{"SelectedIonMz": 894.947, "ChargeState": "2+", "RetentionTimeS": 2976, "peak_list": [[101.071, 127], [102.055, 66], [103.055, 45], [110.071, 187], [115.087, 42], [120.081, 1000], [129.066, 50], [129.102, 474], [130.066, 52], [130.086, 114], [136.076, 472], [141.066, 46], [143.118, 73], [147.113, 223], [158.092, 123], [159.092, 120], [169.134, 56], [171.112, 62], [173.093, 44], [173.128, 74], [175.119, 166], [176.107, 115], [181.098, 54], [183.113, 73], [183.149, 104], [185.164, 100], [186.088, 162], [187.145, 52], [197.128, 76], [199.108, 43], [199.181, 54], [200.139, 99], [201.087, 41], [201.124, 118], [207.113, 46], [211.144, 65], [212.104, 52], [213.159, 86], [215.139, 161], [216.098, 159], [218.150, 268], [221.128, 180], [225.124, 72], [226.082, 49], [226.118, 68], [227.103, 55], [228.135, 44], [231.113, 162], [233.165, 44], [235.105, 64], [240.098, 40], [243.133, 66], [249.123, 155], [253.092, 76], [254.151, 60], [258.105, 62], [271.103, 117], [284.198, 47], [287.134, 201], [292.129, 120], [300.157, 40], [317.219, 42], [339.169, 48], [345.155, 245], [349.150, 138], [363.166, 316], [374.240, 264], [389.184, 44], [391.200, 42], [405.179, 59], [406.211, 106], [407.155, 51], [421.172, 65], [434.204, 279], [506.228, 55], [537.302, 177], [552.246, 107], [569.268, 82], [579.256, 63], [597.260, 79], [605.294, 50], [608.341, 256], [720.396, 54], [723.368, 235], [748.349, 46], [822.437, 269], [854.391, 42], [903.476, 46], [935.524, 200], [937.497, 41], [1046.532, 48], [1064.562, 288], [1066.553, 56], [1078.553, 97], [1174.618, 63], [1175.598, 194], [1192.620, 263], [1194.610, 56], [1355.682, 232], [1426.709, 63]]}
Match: FTNAYQEIVDAYGVAK
Posterior probability: 99%
Other contenders: none
PTMs: none
Theoretical neutral mass: 1787.8730 Da
Share of listed intensity explained: 72%
Measured neutral mass: 1787.879 Da
Order taken from the database: F1-T2
Peak assignments: 120.081 immonium F | 129.102 y1-H2O | 136.076 immonium Y | 363.166 b3 | 1064.562 y10 | 434.204 b4 | 822.437 y8 | 218.150 y2 | 374.240 y4 | 1192.620 y11 | 608.341 y6 | 345.155 b3-H2O | 723.368 y7 | 1355.682 y12 | 147.113 y1 | 287.134 internal TNA | 935.524 y9 | 1175.598 y11-NH3 | 221.128 a2 | 537.302 y5 | 231.113 b2-H2O | 186.088 internal NA | 215.139 internal EI-CO | 216.098 internal TN | 249.123 b2 | 349.150 internal NAY | 101.071 immonium Q | 158.092 internal NA-CO | 292.129 internal YQ | 201.124 y2-NH3 | 130.086 y1-NH3 | 406.211 a4 | 185.164 internal IV-CO | 200.139 y2-H2O | 213.159 internal IV | 143.118 internal VA-CO | 225.124 internal EI-H2O | 243.133 internal EI | 102.055 immonium E | 421.172 internal YQE | 1174.618 y11-H2O | 1426.709 y13 | 579.256 b5-H2O | 171.112 internal VA | 407.155 internal DAYG | 228.135 internal GVA | 391.200 internal AYGV | 317.219 y3

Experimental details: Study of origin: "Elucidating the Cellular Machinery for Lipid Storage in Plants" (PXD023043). Species of origin: Nicotiana benthamiana. The protease used was trypsin. Acquired on Q Exactive.